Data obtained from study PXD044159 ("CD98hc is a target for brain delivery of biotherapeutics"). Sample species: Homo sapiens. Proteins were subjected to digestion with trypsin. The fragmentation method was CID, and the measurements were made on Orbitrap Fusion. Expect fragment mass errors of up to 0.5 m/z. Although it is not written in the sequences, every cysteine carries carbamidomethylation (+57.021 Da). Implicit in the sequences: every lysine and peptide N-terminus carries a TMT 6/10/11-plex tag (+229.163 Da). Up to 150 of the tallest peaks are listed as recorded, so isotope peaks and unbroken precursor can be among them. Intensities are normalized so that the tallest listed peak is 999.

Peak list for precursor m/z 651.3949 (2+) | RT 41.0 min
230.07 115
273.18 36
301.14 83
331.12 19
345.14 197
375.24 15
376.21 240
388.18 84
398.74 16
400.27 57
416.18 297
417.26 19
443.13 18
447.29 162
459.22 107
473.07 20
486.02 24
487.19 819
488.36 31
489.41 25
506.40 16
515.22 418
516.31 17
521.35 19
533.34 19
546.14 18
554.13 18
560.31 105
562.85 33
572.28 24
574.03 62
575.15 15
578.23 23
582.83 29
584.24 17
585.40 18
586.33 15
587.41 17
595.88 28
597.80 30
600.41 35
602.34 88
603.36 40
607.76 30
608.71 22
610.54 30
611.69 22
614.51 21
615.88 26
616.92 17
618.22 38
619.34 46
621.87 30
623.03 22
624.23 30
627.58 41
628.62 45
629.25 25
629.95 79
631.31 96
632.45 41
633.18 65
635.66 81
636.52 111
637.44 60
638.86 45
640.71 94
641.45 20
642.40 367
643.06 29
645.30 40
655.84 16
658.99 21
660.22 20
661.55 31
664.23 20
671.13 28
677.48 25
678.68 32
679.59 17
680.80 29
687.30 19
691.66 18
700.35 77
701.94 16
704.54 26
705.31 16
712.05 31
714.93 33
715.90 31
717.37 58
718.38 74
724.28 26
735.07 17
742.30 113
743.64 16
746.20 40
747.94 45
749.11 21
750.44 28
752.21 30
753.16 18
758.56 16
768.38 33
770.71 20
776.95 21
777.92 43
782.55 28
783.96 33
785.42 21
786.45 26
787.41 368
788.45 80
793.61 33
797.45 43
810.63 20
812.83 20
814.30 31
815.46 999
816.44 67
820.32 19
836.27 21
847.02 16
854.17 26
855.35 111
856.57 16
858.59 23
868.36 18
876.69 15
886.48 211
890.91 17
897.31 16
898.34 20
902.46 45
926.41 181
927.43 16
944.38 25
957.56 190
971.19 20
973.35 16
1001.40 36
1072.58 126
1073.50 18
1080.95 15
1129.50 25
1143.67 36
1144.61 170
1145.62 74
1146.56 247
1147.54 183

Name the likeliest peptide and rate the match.
DAAPSALAK 0.99

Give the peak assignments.
376.21 = y1, 447.29 = y2, 560.31 = y3, 631.31 = y4, 718.38 = y5, 815.46 = y6, 886.48 = y7, 957.56 = y8, 345.14 = b1, 416.18 = b2, 487.19 = b3, 742.30 = b6, 855.35 = b7, 926.41 = b8, 700.35 = y5-H2O, 797.45 = y6-H2O, 724.28 = b6-H2O, 388.18 = a2, 459.22 = a3, 642.40 = prec-H2O²⁺, 417.26 = b2 iso1, 488.36 = b3 iso1, 632.45 = y4 iso1, 816.44 = y6 iso1, 927.43 = b8 iso1

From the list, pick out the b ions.
b1, b2, b3, b6, b7 and b8.

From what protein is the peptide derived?
Copine-6 (CPNE6, O95741), residues 512 to 520.